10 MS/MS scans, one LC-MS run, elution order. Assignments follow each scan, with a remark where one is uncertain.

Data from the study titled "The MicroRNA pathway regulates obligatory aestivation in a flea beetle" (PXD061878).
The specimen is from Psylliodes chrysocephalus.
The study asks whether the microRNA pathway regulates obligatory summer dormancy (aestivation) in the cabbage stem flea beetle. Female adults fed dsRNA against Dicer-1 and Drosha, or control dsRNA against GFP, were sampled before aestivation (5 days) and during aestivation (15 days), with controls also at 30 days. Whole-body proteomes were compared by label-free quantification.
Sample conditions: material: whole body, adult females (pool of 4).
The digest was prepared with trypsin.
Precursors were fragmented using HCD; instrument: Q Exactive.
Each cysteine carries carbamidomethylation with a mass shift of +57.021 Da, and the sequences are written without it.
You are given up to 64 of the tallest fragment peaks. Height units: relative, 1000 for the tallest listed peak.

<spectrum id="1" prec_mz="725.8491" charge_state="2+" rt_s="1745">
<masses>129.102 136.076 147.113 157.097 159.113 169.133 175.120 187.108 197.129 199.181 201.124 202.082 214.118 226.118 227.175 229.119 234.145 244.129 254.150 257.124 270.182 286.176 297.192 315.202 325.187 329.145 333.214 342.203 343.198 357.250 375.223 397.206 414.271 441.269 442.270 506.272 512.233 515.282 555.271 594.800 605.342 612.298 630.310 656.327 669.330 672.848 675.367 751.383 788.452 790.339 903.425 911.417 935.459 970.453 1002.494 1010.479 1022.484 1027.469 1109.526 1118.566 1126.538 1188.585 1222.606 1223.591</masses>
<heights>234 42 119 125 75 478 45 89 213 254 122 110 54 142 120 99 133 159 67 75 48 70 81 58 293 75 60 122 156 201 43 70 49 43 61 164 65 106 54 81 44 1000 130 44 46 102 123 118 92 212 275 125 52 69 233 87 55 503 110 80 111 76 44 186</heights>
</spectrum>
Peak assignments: y1 +K 147.113 | y2 +S 234.145 | y3 +V 333.214 | y6 +N[Deamidated]NI 675.367 | y7 +L 788.452 | y10 +SNE 1118.566 | b3 +SGG 202.082 | y1-H2O 129.102 | y3-H2O 315.202
Sequence: SGGMSNELN[Deamidated]NIVSK, 45%; else SGGMSNELNN[Deamidated]IVSK, 40%
Protein match: ATP-citrate synthase (PSYICH_LOCUS3022, A0A9P0CK62); Location: 661-674; Protein's organism: Psylliodes chrysocephalus

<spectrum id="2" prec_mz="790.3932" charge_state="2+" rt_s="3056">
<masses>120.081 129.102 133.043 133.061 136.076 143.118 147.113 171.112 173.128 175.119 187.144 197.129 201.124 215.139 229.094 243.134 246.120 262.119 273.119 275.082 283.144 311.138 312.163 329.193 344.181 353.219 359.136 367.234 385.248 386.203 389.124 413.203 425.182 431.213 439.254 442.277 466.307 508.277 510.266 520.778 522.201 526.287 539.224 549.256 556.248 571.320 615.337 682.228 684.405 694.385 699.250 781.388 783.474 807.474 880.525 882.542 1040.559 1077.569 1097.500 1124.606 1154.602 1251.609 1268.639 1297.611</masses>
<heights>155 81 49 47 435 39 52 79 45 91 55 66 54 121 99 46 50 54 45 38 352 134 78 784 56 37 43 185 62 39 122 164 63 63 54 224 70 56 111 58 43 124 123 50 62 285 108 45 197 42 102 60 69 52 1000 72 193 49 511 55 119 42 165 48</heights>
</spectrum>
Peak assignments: y1 +R 175.119 | y3 +PG 329.193 | y4 +I 442.277 | y5 +E 571.320 | y6 +I 684.405 | y7 +V 783.474 | y8 +P 880.525 | y9 +C 1040.559 | y9++ 520.778 | y10 +N 1154.602 | y11 +N 1268.639 | b2 +YF 311.138 | b3 +N 425.182 | b4 +N 539.224 | b5 +C 699.250 | y3-NH3 312.163 | y11-NH3 1251.609 | b4-NH3 522.201 | b5-NH3 682.228 | a2 283.144 | precursor-NH3++ 781.388 | internal PV 197.129 | internal IE-CO 215.139 | internal NN 229.094 | internal IE 243.134 | internal FN 262.119 | internal NC 275.082 | internal NNC 389.124 | internal PVIE 439.254 | F immonium 120.081 | C(cam) immonium 133.043 | Y immonium 136.076
Sequence: YFNNCPVIEIPGR picked at isotope +1, 99%
Modified residues: only the fixed ones; Chemical formula: C71H107N19O20S; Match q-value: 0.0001; Protein match: RNA helicase (PSYICH_LOCUS7741, A0A9P0CNC9); Location: 547-559; Protein's organism: Psylliodes chrysocephalus

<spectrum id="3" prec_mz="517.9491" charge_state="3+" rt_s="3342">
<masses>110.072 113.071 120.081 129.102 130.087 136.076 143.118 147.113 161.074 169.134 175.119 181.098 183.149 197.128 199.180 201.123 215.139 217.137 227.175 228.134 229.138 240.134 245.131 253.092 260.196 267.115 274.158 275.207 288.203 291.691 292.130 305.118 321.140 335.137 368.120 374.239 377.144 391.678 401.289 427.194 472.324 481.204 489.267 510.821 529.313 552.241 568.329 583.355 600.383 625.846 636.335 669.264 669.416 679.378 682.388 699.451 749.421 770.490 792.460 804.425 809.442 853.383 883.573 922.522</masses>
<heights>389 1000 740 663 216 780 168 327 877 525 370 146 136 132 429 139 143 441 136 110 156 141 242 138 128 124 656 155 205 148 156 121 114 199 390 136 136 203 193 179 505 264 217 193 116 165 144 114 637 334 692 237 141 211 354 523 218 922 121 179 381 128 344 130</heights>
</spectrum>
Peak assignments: y1 +K 147.113 | y7 922.522 | y1-H2O 129.102 | y1-NH3 130.087 | b3-H2O 240.134 | a2 143.118 | Y immonium 136.076
Sequence: GLSEKDKQ[Deamidated]IIYEK, 40%

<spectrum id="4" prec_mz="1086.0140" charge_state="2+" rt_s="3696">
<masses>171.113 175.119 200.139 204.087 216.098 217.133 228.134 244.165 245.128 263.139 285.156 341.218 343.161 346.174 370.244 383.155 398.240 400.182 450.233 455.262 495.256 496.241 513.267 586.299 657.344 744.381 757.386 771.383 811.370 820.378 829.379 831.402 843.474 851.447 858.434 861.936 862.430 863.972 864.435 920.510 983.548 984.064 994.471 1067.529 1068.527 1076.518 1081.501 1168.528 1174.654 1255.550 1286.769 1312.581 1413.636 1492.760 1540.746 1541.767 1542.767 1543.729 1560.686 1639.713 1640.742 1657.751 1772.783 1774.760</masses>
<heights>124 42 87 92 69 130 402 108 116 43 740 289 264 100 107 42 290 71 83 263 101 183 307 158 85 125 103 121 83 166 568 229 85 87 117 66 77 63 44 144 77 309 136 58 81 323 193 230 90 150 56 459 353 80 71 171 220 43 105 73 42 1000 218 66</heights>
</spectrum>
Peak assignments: y2 +PK 244.165 | y3 +P 341.218 | y5 +GG 455.262 | y6 +M 586.299 | y7 +A 657.344 | y8 +S 744.381 | y9 +S 831.402 | y10 +Y 994.471 | y11 +S 1081.501 | y12 +S 1168.528 | y13 +S 1255.550 | y14 +G 1312.581 | y15 +T 1413.636 | y16 +F 1560.686 | y17 +P 1657.751 | y17++ 829.379 | b2 +GL 171.113 | b3 +N 285.156 | b4 +L 398.240 | b5 +D 513.267 | b7 +PF 757.386 | b8 +T 858.434 | b18 1772.783 | y17-NH3 1640.742 | y17-H2O++ 820.378 | b5-H2O 495.256 | b5-NH3 496.241 | a4 370.244 | precursor-H2O++ 1076.518 | internal LN-CO 200.139 | internal PF-CO 217.133 | internal LN 228.134 | internal PF 245.128 | internal NLD 343.161 | internal PFT 346.174
Sequence: GLNLDPFTGSSSYSSAMGGPPK picked at isotope +1, 99%
Modified residues: none; Chemical formula: C94H144N24O33S; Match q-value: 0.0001; Protein match: Phospholipase A-2-activating protein (PSYICH_LOCUS15306, A0A9P0DDT2); Location: 492-513; Protein's organism: Psylliodes chrysocephalus

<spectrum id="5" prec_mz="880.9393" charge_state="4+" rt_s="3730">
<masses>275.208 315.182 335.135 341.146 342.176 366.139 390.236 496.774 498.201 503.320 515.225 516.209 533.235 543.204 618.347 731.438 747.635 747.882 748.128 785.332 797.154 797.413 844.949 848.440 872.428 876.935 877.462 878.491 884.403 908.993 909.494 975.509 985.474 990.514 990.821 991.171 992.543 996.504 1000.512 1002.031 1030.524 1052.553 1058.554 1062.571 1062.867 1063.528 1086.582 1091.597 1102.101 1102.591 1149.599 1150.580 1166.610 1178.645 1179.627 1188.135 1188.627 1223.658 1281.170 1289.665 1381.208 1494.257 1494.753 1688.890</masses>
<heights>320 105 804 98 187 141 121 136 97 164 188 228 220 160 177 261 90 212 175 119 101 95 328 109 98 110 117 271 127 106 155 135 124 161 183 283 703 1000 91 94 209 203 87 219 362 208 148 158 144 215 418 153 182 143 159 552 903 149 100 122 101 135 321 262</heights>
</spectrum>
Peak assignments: y2 +KK 275.208 | y3 +D 390.236 | y4 +I 503.320 | y5 +D 618.347 | y6 +L 731.438 | y7 +F 878.491 | y8 +N 992.543 | y8++ 496.774 | y10 +SV 1178.645 | y15 1688.890 | y15++ 844.949 | y16++ +K 908.993 | y17++ +W 1002.031 | y18++ +T 1052.553 | y19++ +V 1102.101 | y20++ +E 1166.610 | y24++ 1381.208 | y26++ +PE 1494.257 | y26+++ 996.504 | y28++++ +PT 797.154 | b3 +YGN 335.135 | b5 +PT 533.235 | y8-NH3 975.509 | b5-H2O 515.225 | b5-NH3 516.209 | internal WK 315.182 | internal PEN 341.146 | internal PENSD 543.204 | y16++ isotope 909.494 | y26++ isotope 1494.753
Sequence: YGNPTPENSDLEVTWKPVEANSVNFLDIDKK picked at isotope +1, 99%
Modified residues: none; Chemical formula: C157H239N39O53; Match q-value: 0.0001; Protein match: Carboxylic ester hydrolase (PSYICH_LOCUS9872, A0A9P0D123); Location: 466-496; Protein's organism: Psylliodes chrysocephalus

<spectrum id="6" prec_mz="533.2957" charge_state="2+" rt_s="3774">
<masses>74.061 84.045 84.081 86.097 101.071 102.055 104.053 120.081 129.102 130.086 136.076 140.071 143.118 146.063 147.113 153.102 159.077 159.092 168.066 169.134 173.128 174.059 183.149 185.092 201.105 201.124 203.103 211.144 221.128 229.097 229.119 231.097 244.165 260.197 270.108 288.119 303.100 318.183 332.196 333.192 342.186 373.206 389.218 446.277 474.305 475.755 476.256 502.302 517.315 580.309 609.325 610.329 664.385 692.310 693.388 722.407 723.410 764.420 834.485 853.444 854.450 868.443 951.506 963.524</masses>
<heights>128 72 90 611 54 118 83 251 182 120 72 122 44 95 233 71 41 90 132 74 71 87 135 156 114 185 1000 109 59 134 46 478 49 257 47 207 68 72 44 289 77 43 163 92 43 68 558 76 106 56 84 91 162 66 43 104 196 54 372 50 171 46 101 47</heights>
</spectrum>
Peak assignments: y1 +K 147.113 | y2 +W 333.192 | y3 +L 446.277 | y4 +A 517.315 | y5 +F 664.385 | y7 +GL 834.485 | y8 +E 963.524 | b2 +TE 231.097 | b3 +G 288.119 | y1-H2O 129.102 | y1-NH3 130.086 | b3-H2O 270.108 | a1 74.061 | a2 203.103 | internal GLF 318.183 | internal LFA 332.196 | internal GLFA 389.218 | E-H2O immonium 84.045 | K-NH3 immonium 84.081 | L/I immonium 86.097 | E immonium 102.055 | F immonium 120.081 | W immonium 159.092
Sequence: TEGLFALWK picked at isotope +1, 99%
Modified residues: none; Chemical formula: C52H77N11O13; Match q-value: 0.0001; Protein match: Mitochondrial 2-oxoglutarate/malate carrier protein (PSYICH_LOCUS2028, A0A9P0CAR4); Location: 260-268; Protein's organism: Psylliodes chrysocephalus

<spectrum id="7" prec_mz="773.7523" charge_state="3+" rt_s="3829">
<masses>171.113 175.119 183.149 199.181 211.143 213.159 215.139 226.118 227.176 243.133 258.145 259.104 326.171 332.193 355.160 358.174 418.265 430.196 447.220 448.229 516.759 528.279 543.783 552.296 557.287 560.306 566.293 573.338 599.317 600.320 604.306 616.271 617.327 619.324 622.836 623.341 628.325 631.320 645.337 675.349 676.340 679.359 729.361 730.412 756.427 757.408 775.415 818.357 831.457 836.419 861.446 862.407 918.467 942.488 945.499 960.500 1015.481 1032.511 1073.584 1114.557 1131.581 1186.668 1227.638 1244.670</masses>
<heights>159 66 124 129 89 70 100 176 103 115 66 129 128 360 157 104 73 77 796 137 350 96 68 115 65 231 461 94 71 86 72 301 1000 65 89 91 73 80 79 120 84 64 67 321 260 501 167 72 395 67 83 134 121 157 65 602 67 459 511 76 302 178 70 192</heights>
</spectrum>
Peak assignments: y3 +GQK 332.193 | y4 +N[Deamidated] 447.220 | y5 +L 560.306 | y6 +G 617.327 | y7 +I 730.412 | y8 +T 831.457 | y9 +E 960.500 | y10 +I 1073.584 | y11 +L 1186.668 | b2 +AV 171.113 | b5 +NKD 528.279 | b6 +F 675.349 | b8 +VS 861.446 | b9 +G 918.467 | b10 +N 1032.511 | b10++ 516.759 | b11 +V 1131.581 | b11++ 566.293 | b12 +L 1244.670 | b12++ 622.836 | y2-NH3 258.145 | y4-NH3 430.196 | y9-H2O 942.488 | b10-NH3 1015.481 | b11-NH3 1114.557 | b11-H2O++ 557.287 | b12-NH3 1227.638 | internal LI-CO 199.181 | internal VL 213.159 | internal TI 215.139 | internal LI 227.176 | internal IE 243.133 | internal SGN 259.104 | internal NKD 358.174 | b12++ isotope 623.341
Sequence: AVNKDFVSGNVLIETIGLN[Deamidated]GQK picked at isotope +2, 90%
Modified residues: deamidation on N19; Chemical formula: C102H169N27O34; Protein match: Apolipophorin (PSYICH_LOCUS3168, A0A9P0CET2); Location: 1001-1022; Protein's organism: Psylliodes chrysocephalus

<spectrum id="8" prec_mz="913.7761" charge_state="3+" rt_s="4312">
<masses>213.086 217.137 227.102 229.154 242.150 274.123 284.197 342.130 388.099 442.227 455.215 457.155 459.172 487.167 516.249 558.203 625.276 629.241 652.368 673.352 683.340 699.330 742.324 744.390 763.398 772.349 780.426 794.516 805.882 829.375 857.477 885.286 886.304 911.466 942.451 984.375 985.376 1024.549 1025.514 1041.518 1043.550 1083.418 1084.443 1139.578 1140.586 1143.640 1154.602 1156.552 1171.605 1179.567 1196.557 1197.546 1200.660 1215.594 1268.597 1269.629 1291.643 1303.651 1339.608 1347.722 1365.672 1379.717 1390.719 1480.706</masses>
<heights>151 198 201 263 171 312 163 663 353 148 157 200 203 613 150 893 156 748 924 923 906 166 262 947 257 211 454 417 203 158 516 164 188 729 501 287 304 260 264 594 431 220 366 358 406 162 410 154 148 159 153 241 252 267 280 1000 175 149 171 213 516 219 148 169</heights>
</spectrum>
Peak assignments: y7 673.352 | y8 +A 744.390 | y9 +I 857.477 | y10 +W 1043.550 | y11 +Q 1171.605 | b2 +IC 274.123 | b4 +IE 516.249 | y11-NH3 1154.602
Sequence: ICIEYETSPDASSLQWIAPEATAGK picked at isotope +2, 90%
Modified residues: only the fixed ones; Chemical formula: C120H185N29O42S; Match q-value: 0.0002; Protein match: Peptidase M1 leukotriene A4 hydrolase/aminopeptidase C-terminal domain-containing protein (PSYICH_LOCUS8474, A0A9P0GG77); Location: 135-159; Protein's organism: Psylliodes chrysocephalus

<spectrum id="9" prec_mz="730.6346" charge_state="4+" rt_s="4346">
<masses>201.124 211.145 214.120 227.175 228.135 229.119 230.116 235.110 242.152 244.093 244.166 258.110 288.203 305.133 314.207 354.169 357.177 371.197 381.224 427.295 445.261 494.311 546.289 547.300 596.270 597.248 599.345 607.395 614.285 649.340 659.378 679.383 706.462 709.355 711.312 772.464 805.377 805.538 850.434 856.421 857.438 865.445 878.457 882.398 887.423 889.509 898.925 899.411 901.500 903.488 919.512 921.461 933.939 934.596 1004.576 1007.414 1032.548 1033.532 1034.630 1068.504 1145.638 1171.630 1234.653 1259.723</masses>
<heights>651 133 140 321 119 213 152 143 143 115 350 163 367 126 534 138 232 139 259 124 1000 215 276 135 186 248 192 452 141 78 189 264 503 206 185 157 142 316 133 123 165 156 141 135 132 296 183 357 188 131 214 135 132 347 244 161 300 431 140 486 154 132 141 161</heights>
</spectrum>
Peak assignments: y2 +PK 244.166 | y3 +H 381.224 | y4 +L 494.311 | y5 +L 607.395 | y6 +V 706.462 | y7 +V 805.538 | b2 +QE 258.110 | b3 +L 371.197 | b5 +QD 614.285 | b3-NH3 354.169 | b5-H2O 596.270 | b5-NH3 597.248 | b6-H2O 709.355 | b7-H2O 856.421 | b15-NH3++ 933.939 | a2 230.116 | internal LQD 357.177
Sequence: QELQDIFCKPYEGFQVEVVLLHPK picked at isotope +3, 90%
Modified residues: only the fixed ones; Chemical formula: C135H206N32O38S; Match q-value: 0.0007; Protein match: Glucose-methanol-choline oxidoreductase N-terminal domain-containing protein (PSYICH_LOCUS8376, A0A9P0CWK8); Location: 539-562; Protein's organism: Psylliodes chrysocephalus

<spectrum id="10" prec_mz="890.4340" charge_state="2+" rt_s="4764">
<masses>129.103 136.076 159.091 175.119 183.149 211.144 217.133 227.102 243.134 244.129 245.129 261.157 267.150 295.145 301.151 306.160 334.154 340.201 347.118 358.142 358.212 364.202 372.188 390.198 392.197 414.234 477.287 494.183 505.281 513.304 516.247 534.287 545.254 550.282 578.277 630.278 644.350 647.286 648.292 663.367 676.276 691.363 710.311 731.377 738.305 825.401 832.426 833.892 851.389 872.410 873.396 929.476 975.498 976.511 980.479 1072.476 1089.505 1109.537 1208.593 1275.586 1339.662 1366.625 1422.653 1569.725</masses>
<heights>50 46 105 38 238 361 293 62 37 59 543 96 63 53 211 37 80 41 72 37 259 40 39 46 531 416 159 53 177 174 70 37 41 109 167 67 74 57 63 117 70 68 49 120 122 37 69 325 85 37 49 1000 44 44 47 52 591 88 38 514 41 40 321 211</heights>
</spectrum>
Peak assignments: y3 +N[Ammonia-loss]GK 301.151 | y4 +I 414.234 | y5 +V 513.304 | y6 +M 644.350 | y7 +S 731.377 | y8 +T 832.426 | y9 +P 929.476 | y10 +C 1089.505 | y10++ 545.254 | y11 +W 1275.586 | y12 +F 1422.653 | y13 +F 1569.725 | y14++ +P 833.892 | b2 +IP 211.144 | b3 +F 358.212 | b4 +F 505.281 | b5 +W 691.363 | b6 +C 851.389 | b11 1366.625 | y1-H2O 129.103 | y10-NH3 1072.476 | b3-H2O 340.201 | a2 183.149 | a4 477.287 | a5 663.367 | internal PF-CO 217.133 | internal PF 245.129 | internal FF-CO 267.150 | internal FF 295.145 | internal FW-CO 306.160 | internal FW 334.154 | internal WC 347.118 | internal PFF 392.197 | internal FWC 494.183 | internal PTSMV 516.247 | internal PFFW 578.277 | internal PFFWC 738.305 | W immonium 159.091
Sequence: IPFFWCPTSMVIN[Ammonia-loss]GK, 70%